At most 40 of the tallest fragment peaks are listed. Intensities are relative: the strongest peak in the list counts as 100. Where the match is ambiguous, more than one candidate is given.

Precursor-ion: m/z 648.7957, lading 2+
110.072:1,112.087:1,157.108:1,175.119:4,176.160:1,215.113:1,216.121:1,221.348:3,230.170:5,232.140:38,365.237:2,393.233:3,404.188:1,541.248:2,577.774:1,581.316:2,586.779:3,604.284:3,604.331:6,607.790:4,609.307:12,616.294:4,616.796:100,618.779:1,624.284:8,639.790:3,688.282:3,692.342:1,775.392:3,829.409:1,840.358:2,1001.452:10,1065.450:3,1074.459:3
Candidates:
#1 (tmt)-YTDM(ox)HGDGR: very strong
Mass error: +0.1 ppm
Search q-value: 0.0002
Protein: Periplasmic [NiFe] hydrogenase large subunit (DQK91_07035, A0A6P1ZIP9)
Location: 348-356
Taxon: Oceanidesulfovibrio marinus
Fragment matches: 110.072 imm. H | 112.087 imm. R-NH3 | 157.108 y1-H2O | 175.119 y1 | 215.113 y2-NH3 | 230.170 cleaved tag | 232.140 y2 | 365.237 a1 | 393.233 b1 | 404.188 y4 | 541.248 y5 | 581.316 a3 | 609.307 b3 | 616.796 precursor-CH4SO 2+ | 624.284 y6-CH4SO | 639.790 precursor-H2O 2+ | 688.282 y6 | 692.342 b4-CH4SO | 829.409 b5-CH4SO | 840.358 y8-CH4SO | 1001.452 b7-CH4SO | 1065.450 b7

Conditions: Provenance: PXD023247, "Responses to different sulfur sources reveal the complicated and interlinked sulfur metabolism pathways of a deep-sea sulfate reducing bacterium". Organism of origin: Oceanidesulfovibrio marinus. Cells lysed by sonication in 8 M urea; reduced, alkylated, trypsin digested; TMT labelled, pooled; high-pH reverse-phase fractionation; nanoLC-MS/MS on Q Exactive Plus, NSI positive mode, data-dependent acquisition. Recorded for this sample: run type: fraction series; strain: CS1; material: cells. Digestion: trypsin. For these measurements the instrument was Q Exactive Plus and fragmentation was done by HCD.